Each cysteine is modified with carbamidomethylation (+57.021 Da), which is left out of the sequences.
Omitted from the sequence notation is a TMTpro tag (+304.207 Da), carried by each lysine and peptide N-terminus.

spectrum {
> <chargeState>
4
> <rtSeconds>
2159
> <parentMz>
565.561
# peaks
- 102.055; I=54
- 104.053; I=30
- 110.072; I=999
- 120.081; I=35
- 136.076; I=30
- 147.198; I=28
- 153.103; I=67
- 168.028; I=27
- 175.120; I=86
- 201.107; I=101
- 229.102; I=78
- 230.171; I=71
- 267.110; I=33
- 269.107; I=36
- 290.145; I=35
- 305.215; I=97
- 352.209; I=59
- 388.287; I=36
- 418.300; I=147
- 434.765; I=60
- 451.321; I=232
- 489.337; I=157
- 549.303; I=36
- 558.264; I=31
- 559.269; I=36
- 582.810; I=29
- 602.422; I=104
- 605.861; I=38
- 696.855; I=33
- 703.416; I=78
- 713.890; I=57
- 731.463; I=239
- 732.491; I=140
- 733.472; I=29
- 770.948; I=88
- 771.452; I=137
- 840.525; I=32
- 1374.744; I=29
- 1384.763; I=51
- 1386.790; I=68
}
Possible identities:
#1 IALEHPMLTDMHDK [almost certain]
Modifications: only the fixed ones | Chemical formula: C87[13C]14H165N21[15N]4O28S2 | Explained intensity: 65% | Backbone bonds with an ion: 7 of 13 | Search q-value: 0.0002 | Protein match: Muskelin (Mkln1, O89050) | Protein positions: 202-215 | Precursor neutral mass: 2258.215 Da | Order not fixed by the main ion series: P6-M11, H12-D13
Ion assignments: immonium H 110.072 | b4+ 731.463 | y1+ 451.321 | b2+ 489.337 | b1+ 418.300 | b3+ 602.422 | int(PM-CO) 201.107 | whole tag 305.215 | int(PM) 229.102 | b5++ 434.765 | y3++ 352.209 | immonium E 102.055 | int(MH) 269.107 | int(EH) 267.110 | int(PMLTD) 558.264 | immonium M 104.053

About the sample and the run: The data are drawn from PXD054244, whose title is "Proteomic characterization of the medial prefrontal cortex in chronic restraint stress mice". The biological material was derived from Mus musculus. Chronic restraint stress was used to model depression in mice, and proteins of the medial prefrontal cortex were compared between stressed and control mice by TMT-labelled quantitative proteomics. Differential proteins were analysed for functional enrichment, pointing to synaptic function, autophagy and Wnt2b/beta-catenin signalling. Recorded for this sample: material: medial prefrontal cortex. Digestion enzyme: trypsin. Instrument: Orbitrap Fusion Lumos.